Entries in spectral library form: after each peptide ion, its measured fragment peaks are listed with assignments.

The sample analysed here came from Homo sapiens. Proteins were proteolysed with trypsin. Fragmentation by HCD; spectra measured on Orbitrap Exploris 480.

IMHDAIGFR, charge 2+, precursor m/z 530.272
	m/z:110.07 | h:43 | label:imm H
	m/z:127.09 | h:11
	m/z:129.10 | h:31
	m/z:136.07 | h:86
	m/z:169.13 | h:21
	m/z:175.12 | h:38 | label:y1
	m/z:217.14 | h:27 | label:a2
	m/z:228.13 | h:8
	m/z:253.09 | h:13 | label:int HD
	m/z:269.11 | h:8 | label:int MH
	m/z:271.18 | h:26
	m/z:296.16 | h:8
	m/z:342.13 | h:9
	m/z:382.19 | h:15 | label:b3
	m/z:406.19 | h:18
	m/z:408.21 | h:100 | label:y7++
	m/z:456.26 | h:21
	m/z:473.73 | h:30 | label:y8++
	m/z:477.23 | h:8
	m/z:492.29 | h:9 | label:y4
	m/z:494.27 | h:11
	m/z:512.32 | h:18
	m/z:513.30 | h:9
	m/z:514.21 | h:12
	m/z:521.78 | h:13
	m/z:563.33 | h:28 | label:y5
	m/z:569.25 | h:40
	m/z:591.32 | h:12
	m/z:592.32 | h:12
	m/z:678.35 | h:69 | label:y6
	m/z:732.31 | h:44
	m/z:755.36 | h:11
	m/z:756.39 | h:11
	m/z:788.43 | h:42
	m/z:814.42 | h:10
	m/z:815.41 | h:59 | label:y7
	m/z:831.39 | h:8
	m/z:832.41 | h:16
	m/z:833.43 | h:37
	m/z:845.40 | h:23
Assignment confidence: 0.99

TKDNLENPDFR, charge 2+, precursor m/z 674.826
	m/z:110.07 | h:20
	m/z:129.10 | h:83
	m/z:133.04 | h:12
	m/z:156.08 | h:12
	m/z:175.12 | h:17 | label:y1
	m/z:218.06 | h:23
	m/z:226.12 | h:11
	m/z:227.67 | h:16
	m/z:230.15 | h:18 | label:b2
	m/z:289.10 | h:34
	m/z:317.13 | h:18
	m/z:322.19 | h:72 | label:y2
	m/z:339.15 | h:50
	m/z:388.17 | h:33
	m/z:398.15 | h:11
	m/z:402.16 | h:16
	m/z:430.15 | h:72
	m/z:442.19 | h:12 | label:b4-NH3
	m/z:459.21 | h:13
	m/z:501.23 | h:14
	m/z:516.23 | h:19
	m/z:529.22 | h:89
	m/z:534.26 | h:27 | label:y4
	m/z:600.26 | h:41
	m/z:616.29 | h:13
	m/z:648.31 | h:41 | label:y5
	m/z:652.86 | h:11
	m/z:656.29 | h:25
	m/z:657.29 | h:54
	m/z:665.32 | h:17
	m/z:665.82 | h:28 | label:prec-H2O++
	m/z:704.28 | h:16
	m/z:777.35 | h:42 | label:y6
	m/z:890.44 | h:26 | label:y7
	m/z:918.38 | h:12
	m/z:919.36 | h:13
	m/z:960.49 | h:11
	m/z:1004.47 | h:31 | label:y8
	m/z:1027.47 | h:23 | label:b9
	m/z:1119.51 | h:100 | label:y9
Assignment confidence: 0.99

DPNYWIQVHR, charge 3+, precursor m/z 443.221
	m/z:120.08 | h:21
	m/z:129.10 | h:10
	m/z:130.09 | h:10
	m/z:136.08 | h:11 | label:imm Y
	m/z:147.11 | h:18
	m/z:159.09 | h:12 | label:imm W
	m/z:175.12 | h:16 | label:y1
	m/z:183.15 | h:57
	m/z:185.09 | h:14 | label:a2
	m/z:211.14 | h:19
	m/z:227.69 | h:9
	m/z:234.12 | h:34
	m/z:245.09 | h:8
	m/z:250.12 | h:8
	m/z:272.17 | h:9
	m/z:278.15 | h:8
	m/z:282.18 | h:15
	m/z:287.10 | h:7
	m/z:312.18 | h:12 | label:y2
	m/z:327.13 | h:8 | label:b3
	m/z:357.11 | h:8
	m/z:411.24 | h:25 | label:y3
	m/z:411.87 | h:7
	m/z:419.74 | h:9 | label:y6++
	m/z:425.22 | h:10
	m/z:426.68 | h:47
	m/z:472.29 | h:13
	m/z:496.26 | h:46
	m/z:522.28 | h:14 | label:y4-NH3
	m/z:539.30 | h:39 | label:y4
	m/z:603.32 | h:20
	m/z:607.29 | h:19
	m/z:625.30 | h:46
	m/z:652.39 | h:18 | label:y5
	m/z:674.36 | h:100
	m/z:676.38 | h:9
	m/z:772.37 | h:16
	m/z:782.35 | h:10
	m/z:787.45 | h:22
	m/z:838.47 | h:8 | label:y6
Assignment confidence: 0.99

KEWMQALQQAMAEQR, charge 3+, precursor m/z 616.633
	m/z:129.10 | h:26
	m/z:136.08 | h:20
	m/z:147.11 | h:14
	m/z:157.13 | h:28
	m/z:175.12 | h:16 | label:y1
	m/z:185.68 | h:13
	m/z:199.18 | h:15
	m/z:227.67 | h:16
	m/z:257.13 | h:13 | label:int QQ
	m/z:303.18 | h:26 | label:y2
	m/z:317.65 | h:13 | label:y5++
	m/z:331.14 | h:13 | label:int MQA
	m/z:352.16 | h:15 | label:b5++
	m/z:408.20 | h:15 | label:y7-H2O++
	m/z:429.58 | h:13
	m/z:432.22 | h:21 | label:y3
	m/z:439.23 | h:14
	m/z:472.23 | h:14 | label:y8-H2O++
	m/z:503.25 | h:86 | label:y4
	m/z:508.25 | h:13 | label:b8++
	m/z:555.30 | h:25
	m/z:572.29 | h:31 | label:b9++
	m/z:575.26 | h:18 | label:b4
	m/z:599.32 | h:15
	m/z:634.29 | h:97 | label:y5
	m/z:635.30 | h:36
	m/z:696.03 | h:15
	m/z:703.33 | h:16 | label:b5
	m/z:705.33 | h:100 | label:y6
	m/z:774.36 | h:98 | label:b6
	m/z:801.38 | h:19
	m/z:831.95 | h:23
	m/z:833.39 | h:73 | label:y7
	m/z:887.44 | h:51 | label:b7
	m/z:888.46 | h:15
	m/z:944.42 | h:17 | label:y8-NH3
	m/z:961.45 | h:35 | label:y8
	m/z:1015.51 | h:22 | label:b8
	m/z:1096.58 | h:28
	m/z:1097.56 | h:17
Assignment confidence: 0.99